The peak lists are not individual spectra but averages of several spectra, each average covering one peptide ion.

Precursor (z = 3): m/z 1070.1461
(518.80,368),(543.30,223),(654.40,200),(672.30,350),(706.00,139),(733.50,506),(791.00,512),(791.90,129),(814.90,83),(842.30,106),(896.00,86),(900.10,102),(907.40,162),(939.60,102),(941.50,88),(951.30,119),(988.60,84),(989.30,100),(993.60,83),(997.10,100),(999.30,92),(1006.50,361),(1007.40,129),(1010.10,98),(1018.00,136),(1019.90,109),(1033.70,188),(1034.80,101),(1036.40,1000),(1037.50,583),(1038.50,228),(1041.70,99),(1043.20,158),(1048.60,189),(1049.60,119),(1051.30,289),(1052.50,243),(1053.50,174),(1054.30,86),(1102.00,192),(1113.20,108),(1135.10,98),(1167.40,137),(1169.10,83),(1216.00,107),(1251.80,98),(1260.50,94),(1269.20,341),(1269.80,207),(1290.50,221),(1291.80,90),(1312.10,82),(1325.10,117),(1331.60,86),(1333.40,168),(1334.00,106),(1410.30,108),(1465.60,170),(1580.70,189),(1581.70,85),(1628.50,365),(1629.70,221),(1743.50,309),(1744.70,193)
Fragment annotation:
| m/z | ion |
|---|---|
| 543.30 | y5 |
| 672.30 | y6 |
| 842.30 | y8 |
| 939.60 | y9 |
| 1036.40 | y10 |
| 518.80 | y10++ |
| 1167.40 | y11 |
| 1465.60 | y14 |
| 733.50 | y14++ |
| 1580.70 | y15 |
| 791.00 | y15++ |
| 900.10 | y17++ |
| 1102.00 | y20++ |
| 1216.00 | y22++ |
| 1251.80 | y23++ |
| 1325.10 | y24++ |
| 907.40 | b8 |
| 1006.50 | b9 |
| 1628.50 | b14 |
| 814.90 | b14++ |
| 1743.50 | b15 |
| 1269.20 | b23++ |
| 1333.40 | b24++ |
| 989.30 | b9-NH3 |
| 1007.40 | b9 iso1 |
| 1581.70 | y15 iso1 |
| 1629.70 | b14 iso1 |
| 1744.70 | b15 iso1 |
Sequences that fit:
#1 NPANYFAEVEQM[Oxidation]AFDPSNMPPGIEPSPDK (99%)
Formula: C141H206N34O48S2
Species: Rattus norvegicus
Order taken from the database: N1-Y5, E10-M12, A13-F14, P16-N18, G22-I23, P25-K29

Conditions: The sample under study is from Rattus norvegicus. Fragmentation was done with CID. Fragment masses are of low resolution, good to about 0.5 m/z.